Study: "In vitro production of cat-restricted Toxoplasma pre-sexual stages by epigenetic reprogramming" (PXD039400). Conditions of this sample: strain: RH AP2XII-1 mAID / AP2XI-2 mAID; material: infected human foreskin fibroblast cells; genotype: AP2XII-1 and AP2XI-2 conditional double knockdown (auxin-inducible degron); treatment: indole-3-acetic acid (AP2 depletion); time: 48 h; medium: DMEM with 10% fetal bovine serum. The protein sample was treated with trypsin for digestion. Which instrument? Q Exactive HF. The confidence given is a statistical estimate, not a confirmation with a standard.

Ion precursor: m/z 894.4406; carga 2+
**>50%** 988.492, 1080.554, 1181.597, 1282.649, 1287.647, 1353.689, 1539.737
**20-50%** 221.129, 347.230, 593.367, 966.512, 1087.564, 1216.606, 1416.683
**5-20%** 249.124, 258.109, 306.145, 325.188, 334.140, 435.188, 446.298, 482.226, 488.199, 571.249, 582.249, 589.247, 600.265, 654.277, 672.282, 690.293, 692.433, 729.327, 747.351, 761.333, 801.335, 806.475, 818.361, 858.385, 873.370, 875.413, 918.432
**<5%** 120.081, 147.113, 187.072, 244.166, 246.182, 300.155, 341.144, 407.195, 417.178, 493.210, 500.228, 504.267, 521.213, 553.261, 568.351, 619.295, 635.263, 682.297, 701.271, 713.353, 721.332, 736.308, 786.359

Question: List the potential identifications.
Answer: TFGEATTNC(cam)NVFVTVK
Confidence in the match: confident

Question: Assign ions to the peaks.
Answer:
147.113,y1
246.182,y2
347.230,y3
446.298,y4
593.367,y5
692.433,y6
806.475,y7
966.512,y8
1080.554,y9
1181.597,y10
1282.649,y11
1353.689,y12
1539.737,y14
249.124,b2
306.145,b3
435.188,b4
417.178,b4-H2O
221.129,a2
407.195,a4
187.072,internal GE
258.109,internal GEA
334.140,internal FGE
120.081,Imm-F

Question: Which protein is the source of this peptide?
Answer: SRS19B (BN1205_042290, A0A0F7UQZ7, Toxoplasma gondii), residues 351 to 366; it is shared, with other genes numbering 2.